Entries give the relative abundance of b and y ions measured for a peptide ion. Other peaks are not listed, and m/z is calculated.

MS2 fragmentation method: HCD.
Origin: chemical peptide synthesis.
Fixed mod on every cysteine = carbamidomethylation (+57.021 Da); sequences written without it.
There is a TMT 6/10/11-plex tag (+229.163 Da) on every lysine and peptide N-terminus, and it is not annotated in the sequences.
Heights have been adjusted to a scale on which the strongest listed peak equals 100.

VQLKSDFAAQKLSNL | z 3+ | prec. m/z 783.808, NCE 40
246.145 2 y2
329.239 34 b1
457.297 35 b2
464.323 9 b4(2+)
507.839 5 b5(2+)
565.353 100 b6(2+)
570.381 13 b3
638.887 17 b7(2+)
674.405 24 b8(2+)
709.924 16 b9(2+)
773.953 17 b10(2+)
803.519 11 y5
890.522 5 y12(2+)
927.639 4 b4
931.577 9 y6
947.064 3 y13(2+)
952.582 2 b11(2+)
1002.615 10 y7
1011.093 4 y14(2+)
1073.652 6 y8
1129.698 9 b6
1220.720 9 y9
1276.767 3 b7
1335.747 2 y10
1347.804 4 b8
1418.841 3 b9
1422.779 4 y11
1546.899 2 b10

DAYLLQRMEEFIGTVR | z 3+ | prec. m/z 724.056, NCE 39
175.119 91 y1
274.187 8 y2
345.197 34 b1
375.235 4 y3
416.234 23 b2
432.257 26 y4
545.316 34 b7(2+)
579.298 56 b3
619.322 7 y10(2+)
675.358 21 b9(2+)
683.351 7 y11(2+)
692.382 100 b4
739.893 66 y12(2+)
796.435 6 y13(2+)
805.466 31 b5
813.413 53 b11(2+)
821.452 31 y7
869.955 17 b12(2+)
877.967 10 y14(2+)
898.466 26 b13(2+)
913.485 50 y15(2+)
933.524 11 b6
948.990 22 b14(2+)
950.494 22 y8
998.524 8 b15(2+)
1081.535 22 y9
1349.708 4 b9

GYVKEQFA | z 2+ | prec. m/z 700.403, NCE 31
237.123 4 y2
287.192 13 b1
450.255 17 b2
453.794 16 b4(2+)
518.316 55 b5(2+)
549.323 17 b3
582.345 100 b6(2+)
655.879 81 b7(2+)
851.482 14 y5
950.551 10 y6
1035.624 2 b5
1113.614 7 y7

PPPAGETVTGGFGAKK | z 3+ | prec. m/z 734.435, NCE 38
327.223 29 b1
367.270 8 y2(2+)
376.276 60 y1
402.789 9 y3(2+)
424.276 8 b2
431.300 28 y4(2+)
504.834 15 y5(2+)
533.345 17 y6(2+)
561.855 33 y7(2+)
592.366 30 b4
612.379 39 y8(2+)
649.387 24 b5
661.913 15 y9(2+)
712.437 24 y10(2+)
733.534 22 y2
776.959 5 y11(2+)
778.430 39 b6
804.571 10 y3
805.469 12 y12(2+)
840.988 10 y13(2+)
879.477 30 b7
889.514 45 y14(2+)
913.514 9 b15(2+)
938.041 100 y15(2+)
978.546 10 b8
1008.661 11 y5
1065.682 13 y6
1079.593 4 b9
1122.703 25 y7
1193.636 4 b11
1223.751 33 y8
1322.820 5 y9
1423.867 6 y10
1875.074 3 y15

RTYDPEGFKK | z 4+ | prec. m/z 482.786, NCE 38
193.639 2 b1(2+)
244.163 2 b2(2+)
325.695 2 b3(2+)
367.270 1 y2(2+)
376.276 3 y1
383.208 100 b4(2+)
388.578 1 y6(3+)
440.805 1 y3(2+)
469.315 12 y4(2+)
496.256 1 b6(2+)
533.837 6 y5(2+)
582.363 62 y6(2+)
650.382 1 b3
765.409 4 b4

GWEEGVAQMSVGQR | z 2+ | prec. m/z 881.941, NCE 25
175.119 70 y1
287.192 51 b1
303.178 8 y2
360.199 35 y3
459.267 15 y4
473.271 51 b2
546.299 30 y5
602.314 98 b3
677.340 22 y6
731.356 100 b4
788.378 44 b5
805.398 25 y7
876.436 78 y8
887.446 93 b6
958.483 45 b7
975.504 14 y9
1032.526 79 y10
1086.542 34 b8
1161.568 54 y11
1217.582 21 b9
1290.611 26 y12
1304.614 15 b10
1403.683 8 b11

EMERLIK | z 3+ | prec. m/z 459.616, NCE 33
301.726 3 y3(2+)
359.213 90 b1
376.276 100 y1
379.776 48 y4(2+)
388.202 52 b4(2+)
444.297 3 y5(2+)
444.744 13 b5(2+)
489.360 60 y2
490.253 19 b2
501.286 15 b6(2+)
509.818 29 y6(2+)
602.444 29 y3
619.296 31 b3

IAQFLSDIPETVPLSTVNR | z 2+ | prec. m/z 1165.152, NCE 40
175.119 20 y1
289.162 5 y2
343.254 63 b1
388.230 5 y3
414.291 55 b2
489.278 6 y4
542.350 77 b3
558.306 2 y10(2+)
576.310 10 y5
689.418 49 b4
786.447 40 y7
802.502 25 b5
885.515 11 y8
889.534 10 b6
986.563 27 y9
1004.561 100 b7
1115.605 5 y10
1117.646 29 b8
1212.658 65 y11
1214.698 1 b9
1325.742 69 y12
1343.741 3 b10
1440.769 8 y13
1444.788 2 b11
1527.801 20 y14
1543.857 2 b12
1640.885 12 y15
1787.954 9 y16
1916.012 3 y17
1987.049 9 y18

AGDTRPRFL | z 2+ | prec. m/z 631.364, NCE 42
132.102 1 y1
279.170 5 y2
301.207 13 b1
358.229 9 b2
365.706 6 b5(2+)
395.240 17 y6(2+)
435.271 2 y3
473.256 100 b3
492.283 16 b7(2+)
532.324 34 y4
565.817 10 b8(2+)
574.303 8 b4
730.405 5 b5
789.473 32 y6
827.457 4 b6
961.521 3 y8

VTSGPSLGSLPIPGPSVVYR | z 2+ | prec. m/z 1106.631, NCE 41
175.119 49 y1
329.239 100 b1
338.182 16 y2
430.286 64 b2
437.251 13 y3
517.318 48 b3
536.319 8 y4
574.340 46 b4
623.351 4 y5
671.393 8 b5
720.404 17 y6
758.425 36 b6
777.425 11 y7
871.509 19 b7
874.478 86 y8
928.530 22 b8
987.562 29 y9
1015.562 42 b9
1084.615 62 y10
1128.646 20 b10
1197.699 9 y11
1225.699 3 b11
1284.731 6 y12
1341.753 21 y13
1454.837 5 y14
1695.943 5 y17

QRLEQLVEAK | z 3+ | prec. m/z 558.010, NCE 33
376.276 50 y1
378.732 50 b4(2+)
442.761 25 b5(2+)
447.313 50 y2
499.303 50 b6(2+)
548.837 75 b7(2+)
576.355 100 y3
613.359 50 b8(2+)
675.424 50 y4

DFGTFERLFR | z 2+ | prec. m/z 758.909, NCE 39
175.119 63 y1
322.187 15 y2
345.197 100 b1
435.271 34 y3
492.266 19 b2
513.280 3 y8(2+)
541.777 19 b7(2+)
549.287 18 b3
586.814 31 y9(2+)
591.373 10 y4
598.319 7 b8(2+)
650.335 42 b4
671.853 9 b9(2+)
797.403 32 b5
926.446 27 b6
1025.553 4 y8
1172.621 9 y9